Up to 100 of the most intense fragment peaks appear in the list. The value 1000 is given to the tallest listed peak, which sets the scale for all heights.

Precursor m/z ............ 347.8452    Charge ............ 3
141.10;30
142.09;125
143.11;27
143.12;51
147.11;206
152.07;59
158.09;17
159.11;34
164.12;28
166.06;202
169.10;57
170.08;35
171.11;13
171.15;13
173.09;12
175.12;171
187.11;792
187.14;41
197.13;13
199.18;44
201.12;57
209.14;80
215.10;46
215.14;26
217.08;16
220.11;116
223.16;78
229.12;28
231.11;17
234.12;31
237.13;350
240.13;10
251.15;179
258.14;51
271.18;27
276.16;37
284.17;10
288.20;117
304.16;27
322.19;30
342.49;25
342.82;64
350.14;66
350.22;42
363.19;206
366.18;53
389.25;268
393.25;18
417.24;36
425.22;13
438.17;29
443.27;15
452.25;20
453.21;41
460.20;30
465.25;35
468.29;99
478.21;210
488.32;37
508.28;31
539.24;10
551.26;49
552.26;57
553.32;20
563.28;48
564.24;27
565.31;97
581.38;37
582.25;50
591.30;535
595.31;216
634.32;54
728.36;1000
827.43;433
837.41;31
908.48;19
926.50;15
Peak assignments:
y1: 147.11
y3-H2O^2: 173.09
a2: 187.11
ID-CO internal: 201.12
VH-CO internal: 209.14
b2: 215.10
SE internal: 217.08
HI-CO internal: 223.16
ID internal: 229.12
VH internal: 237.13
HI internal: 251.15
y2-H2O: 258.14
y2: 276.16
VHI internal: 350.22
y3: 363.19
HID internal: 366.18
HIDS internal: 453.21
y4-H2O: 460.20
VHID internal: 465.25
y4: 478.21
y5: 591.30
y6: 728.36
y7: 827.43
y8-H2O: 908.48
y8: 926.50
ID: DVVHIDSEK - 99%
Modifications: none | Calculated mass: 1040.5138 Da | Error: -0.1 ppm | Share of listed intensity explained: 62% | Bond coverage: 8 of 8 | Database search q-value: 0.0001 | Organism: Mus musculus | Order not shown by the fragments: none

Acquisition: The sample originates from Mus musculus. Sample details: material: RNA pull-down eluate from differentiated neuronal cell lysate; extract: desthiobiotinylated RNA affinity purification. Digest: trypsin. Data were collected on Q Exactive HF. Multiply charged fragments may be listed at their singly charged m/z, since the data were charge-deconvoluted.